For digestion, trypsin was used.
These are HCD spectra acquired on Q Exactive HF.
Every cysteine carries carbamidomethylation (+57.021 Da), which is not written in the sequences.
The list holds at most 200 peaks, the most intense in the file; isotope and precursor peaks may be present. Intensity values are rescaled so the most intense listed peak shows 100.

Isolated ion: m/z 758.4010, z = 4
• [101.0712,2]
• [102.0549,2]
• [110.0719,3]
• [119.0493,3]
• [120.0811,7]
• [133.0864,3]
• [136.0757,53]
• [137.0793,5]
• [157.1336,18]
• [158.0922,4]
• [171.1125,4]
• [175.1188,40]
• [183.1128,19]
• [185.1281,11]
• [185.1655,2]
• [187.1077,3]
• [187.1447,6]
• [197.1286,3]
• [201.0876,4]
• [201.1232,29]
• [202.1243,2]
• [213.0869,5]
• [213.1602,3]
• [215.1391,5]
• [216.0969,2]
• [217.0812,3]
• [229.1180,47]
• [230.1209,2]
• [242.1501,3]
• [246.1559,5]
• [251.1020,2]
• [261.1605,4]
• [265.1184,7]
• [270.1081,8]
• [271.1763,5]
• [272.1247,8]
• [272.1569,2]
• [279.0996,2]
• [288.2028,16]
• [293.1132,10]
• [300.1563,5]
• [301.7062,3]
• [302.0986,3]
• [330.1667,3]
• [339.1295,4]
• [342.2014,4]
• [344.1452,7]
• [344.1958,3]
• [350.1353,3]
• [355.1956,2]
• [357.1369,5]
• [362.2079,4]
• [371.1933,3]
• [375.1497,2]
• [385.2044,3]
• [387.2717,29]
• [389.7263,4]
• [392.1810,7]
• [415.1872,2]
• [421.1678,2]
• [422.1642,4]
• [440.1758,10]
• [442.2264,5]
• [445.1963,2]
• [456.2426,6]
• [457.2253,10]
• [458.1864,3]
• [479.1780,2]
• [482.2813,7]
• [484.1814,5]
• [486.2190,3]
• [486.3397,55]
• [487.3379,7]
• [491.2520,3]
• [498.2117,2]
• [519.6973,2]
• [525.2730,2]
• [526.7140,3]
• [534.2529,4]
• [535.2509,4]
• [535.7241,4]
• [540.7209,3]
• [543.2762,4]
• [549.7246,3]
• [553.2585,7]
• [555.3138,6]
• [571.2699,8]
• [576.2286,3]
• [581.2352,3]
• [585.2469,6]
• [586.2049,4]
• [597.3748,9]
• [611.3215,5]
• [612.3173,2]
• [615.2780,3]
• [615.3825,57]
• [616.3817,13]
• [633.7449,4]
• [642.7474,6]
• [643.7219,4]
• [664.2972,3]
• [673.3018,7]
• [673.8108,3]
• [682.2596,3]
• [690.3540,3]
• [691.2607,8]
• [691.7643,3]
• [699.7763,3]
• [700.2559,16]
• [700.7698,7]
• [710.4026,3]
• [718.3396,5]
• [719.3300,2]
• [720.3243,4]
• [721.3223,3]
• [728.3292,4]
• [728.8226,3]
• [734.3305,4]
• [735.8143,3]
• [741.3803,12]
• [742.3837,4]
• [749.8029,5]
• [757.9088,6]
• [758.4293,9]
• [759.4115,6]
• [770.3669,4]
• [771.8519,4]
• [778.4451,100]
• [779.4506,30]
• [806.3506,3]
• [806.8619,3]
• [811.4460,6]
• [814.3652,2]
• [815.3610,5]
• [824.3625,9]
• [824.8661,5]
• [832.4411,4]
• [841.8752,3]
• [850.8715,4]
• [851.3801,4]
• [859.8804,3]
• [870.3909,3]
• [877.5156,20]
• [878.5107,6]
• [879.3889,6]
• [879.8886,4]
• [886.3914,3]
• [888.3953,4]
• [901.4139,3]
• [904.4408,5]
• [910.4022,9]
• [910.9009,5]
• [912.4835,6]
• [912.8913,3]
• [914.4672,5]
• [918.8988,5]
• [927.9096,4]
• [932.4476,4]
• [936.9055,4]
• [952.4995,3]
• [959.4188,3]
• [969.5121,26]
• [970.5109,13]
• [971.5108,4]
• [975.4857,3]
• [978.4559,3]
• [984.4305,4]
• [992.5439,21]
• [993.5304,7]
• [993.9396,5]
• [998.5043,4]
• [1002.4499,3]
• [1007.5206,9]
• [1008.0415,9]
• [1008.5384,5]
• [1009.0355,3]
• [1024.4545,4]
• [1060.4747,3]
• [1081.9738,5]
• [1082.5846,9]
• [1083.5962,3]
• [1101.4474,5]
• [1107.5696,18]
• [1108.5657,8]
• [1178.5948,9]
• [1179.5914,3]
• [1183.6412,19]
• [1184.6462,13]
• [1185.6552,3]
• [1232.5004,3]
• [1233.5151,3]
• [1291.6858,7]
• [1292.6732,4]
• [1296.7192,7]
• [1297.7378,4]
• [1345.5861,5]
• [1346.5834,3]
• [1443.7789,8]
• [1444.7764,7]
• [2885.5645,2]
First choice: AIAEAVADYIPDGSTIFITIGTTVEHVAR, 99%
Theoretical neutral mass: 3029.5710 Da
Matched intensity: 27%
Bonds covered: 19 of 28
Neutral mass: 3029.575 Da
Residues whose order the peaks leave open: A1-I2, A3-E4, A7-D8, P11-I16, H26-V27
Fragment matches: 175.1188 is y1; 246.1559 is y2; 482.2813 is y4; 611.3215 is y5; 710.4026 is y6; 811.4460 is y7; 912.4835 is y8; 969.5121 is y9; 1082.5846 is y10; 1183.6412 is y11; 1296.7192 is y12; 1443.7789 is y13; 1007.5206 is y19^2; 185.1281 is b2; 385.2044 is b4; 456.2426 is b5; 555.3138 is b6; 741.3803 is b8; 904.4408 is b9; 158.0922 is y1-NH3; 952.4995 is y9-NH3; 157.1336 is a2; 242.1501 is AVA internal; 270.1081 is PDG internal; 272.1247 is AEA internal; 300.1563 is EAV internal; 330.1667 is TVE internal; 344.1958 is TIF-H2O internal; 350.1353 is ADY internal; 357.1369 is PDGS internal; 362.2079 is TIF internal; 371.1933 is AEAV internal; 392.1810 is DYI internal; 458.1864 is PDGST internal; 571.2699 is PDGSTI internal; 102.0549 is immonium E; 110.0719 is immonium H; 120.0811 is immonium F; 136.0757 is immonium Y; 137.0793 is immonium Y+i; 742.3837 is b8+i; 970.5109 is y9+i; 971.5108 is y9+2i; 1083.5962 is y10+i; 1184.6462 is y11+i; 1185.6552 is y11+2i; 1444.7764 is y13+i